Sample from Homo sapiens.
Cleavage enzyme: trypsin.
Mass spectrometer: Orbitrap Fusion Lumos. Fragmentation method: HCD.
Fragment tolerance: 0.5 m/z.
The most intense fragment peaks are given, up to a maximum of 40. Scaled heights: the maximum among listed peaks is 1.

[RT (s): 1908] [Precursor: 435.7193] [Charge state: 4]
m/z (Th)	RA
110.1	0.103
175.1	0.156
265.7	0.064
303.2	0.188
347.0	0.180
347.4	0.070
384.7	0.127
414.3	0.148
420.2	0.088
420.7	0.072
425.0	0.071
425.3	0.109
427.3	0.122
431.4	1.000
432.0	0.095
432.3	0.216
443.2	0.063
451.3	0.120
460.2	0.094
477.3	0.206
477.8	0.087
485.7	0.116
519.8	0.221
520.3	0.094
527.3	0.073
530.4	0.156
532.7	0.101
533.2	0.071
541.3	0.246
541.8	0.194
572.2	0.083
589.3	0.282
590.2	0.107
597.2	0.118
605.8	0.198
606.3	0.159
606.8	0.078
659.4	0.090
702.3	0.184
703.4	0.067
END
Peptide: (carb)-RMEELHNQEVQKR
Match confidence: 85%
PTMs: carbamylation on the N-terminus
Molecular formula: C70H118N26O24S
Calculated monoisotopic mass: 1738.8533 Da
Error: -3.0 ppm
Explained intensity: 48%
Backbone bonds with an ion: 9 of 12
Protein's organism: Homo sapiens
Residues the ladder does not order: R1-E3, V10-Q11
What each peak is: 110.1: imm H; 175.1: y1; 265.7: y4++; 303.2: y2; 414.3: y3-NH3; 420.2: b6++; 443.2: b3-NH3; 451.3: y7++; 460.2: b3; 477.3: b7++; 519.8: y8++; 530.4: y4; 541.3: b8++; 572.2: b4-NH3; 589.3: b4; 590.2: b4 13C; 605.8: b9++; 659.4: y5; 702.3: b5; 703.4: b5 13C